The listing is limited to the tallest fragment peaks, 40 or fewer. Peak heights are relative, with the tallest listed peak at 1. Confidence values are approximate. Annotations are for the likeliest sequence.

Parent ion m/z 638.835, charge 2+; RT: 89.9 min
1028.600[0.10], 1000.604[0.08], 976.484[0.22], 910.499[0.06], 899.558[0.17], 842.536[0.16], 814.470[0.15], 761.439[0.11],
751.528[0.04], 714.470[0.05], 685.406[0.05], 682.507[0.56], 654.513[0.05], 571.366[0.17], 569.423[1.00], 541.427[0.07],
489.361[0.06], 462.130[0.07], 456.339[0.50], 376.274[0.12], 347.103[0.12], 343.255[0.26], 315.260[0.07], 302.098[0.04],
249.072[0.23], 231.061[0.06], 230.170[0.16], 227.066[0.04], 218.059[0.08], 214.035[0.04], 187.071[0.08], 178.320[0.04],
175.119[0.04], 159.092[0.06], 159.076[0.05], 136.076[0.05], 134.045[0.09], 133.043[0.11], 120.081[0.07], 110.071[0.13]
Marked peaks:
y1 +D: 134.045
y2 +D: 249.072
b1 +(+229.16)-L: 343.255
b2 +L: 456.339
b3 +L: 569.423
b4 +L: 682.507
b5 +C(+57.02): 842.536
b6 +G: 899.558
b7 +E: 1028.600
y2-18: 231.061
a1: 315.260
a3: 541.427
a4: 654.513
a7: 1000.604
GE-28 internal: 159.076
GE internal: 187.071
C(+57.02)G internal: 218.059
GED internal: 302.098
C(+57.02)GE internal: 347.103
C(+57.02)GED internal: 462.130
imm. C(cam): 133.043
intact tag: 230.170
Match: (+229.16)-LLLLC(+57.02)GEDD
ID confidence: firm
Molecular formula: C52[13C]4H94N11[15N]O19S | Backbone bonds with an ion: 8 of 8 | Termini: one end was not made by the enzyme | Order taken from the database: none

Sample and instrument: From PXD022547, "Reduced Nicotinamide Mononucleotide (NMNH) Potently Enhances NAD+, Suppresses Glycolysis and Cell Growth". Sample species: Homo sapiens. Experimental condition: material: cultured cells. For digestion, trypsin was used. Mass spectrometer Orbitrap Fusion Lumos, fragmentation HCD.